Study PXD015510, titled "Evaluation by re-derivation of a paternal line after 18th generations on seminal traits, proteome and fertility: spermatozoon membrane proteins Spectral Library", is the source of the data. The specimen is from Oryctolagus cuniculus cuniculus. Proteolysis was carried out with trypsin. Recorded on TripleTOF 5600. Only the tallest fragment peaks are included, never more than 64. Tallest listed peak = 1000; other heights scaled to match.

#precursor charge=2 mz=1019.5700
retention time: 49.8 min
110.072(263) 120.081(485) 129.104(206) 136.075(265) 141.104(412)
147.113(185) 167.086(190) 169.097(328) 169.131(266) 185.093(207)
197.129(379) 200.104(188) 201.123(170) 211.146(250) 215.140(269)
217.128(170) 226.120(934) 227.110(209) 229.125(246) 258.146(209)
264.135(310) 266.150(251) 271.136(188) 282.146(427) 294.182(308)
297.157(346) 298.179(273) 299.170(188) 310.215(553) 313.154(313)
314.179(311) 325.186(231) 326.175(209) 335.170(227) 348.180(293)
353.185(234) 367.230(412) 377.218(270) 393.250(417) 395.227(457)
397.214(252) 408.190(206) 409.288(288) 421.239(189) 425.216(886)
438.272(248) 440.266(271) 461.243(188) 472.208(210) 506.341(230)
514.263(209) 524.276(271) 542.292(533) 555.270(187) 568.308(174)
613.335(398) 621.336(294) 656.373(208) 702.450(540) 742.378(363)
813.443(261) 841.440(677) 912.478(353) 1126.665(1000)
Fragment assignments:
y1 147.113
y2 294.182
y3 393.250
y4 506.341
y6 702.450
y10 1126.665
b2 169.097
b3 266.150
b4 353.185
b6 613.335
b9 912.478
y1-H2O 129.104
b4-H2O 335.170
a2 141.104
a4 325.186
int(PPS-H2O) 264.135
int(PPS) 282.146
int(PQA) 297.157
int(PSI) 298.179
int(PVL) 310.215
int(PPSI) 395.227
int(PQAQ) 425.216
int(QPVL) 438.272
int(IFAE) 461.243
int(PQAQPV) 621.336
imm. F 120.081
Leading candidate: APPSIFAEVPQAQPVLVFK
Match confidence: high
Mods: none
Calculated monoisotopic mass: 2037.1299 Da
Error: -2.2 ppm
Share of listed intensity explained: 48%
Cleavages seen: 10 of 18
Protein: Aspartate aminotransferase, cytoplasmic (GOT1, P12343)
Stretches of unproven order: A1-P2, I5-F6, A7-V9, P10-Q13, P14-V15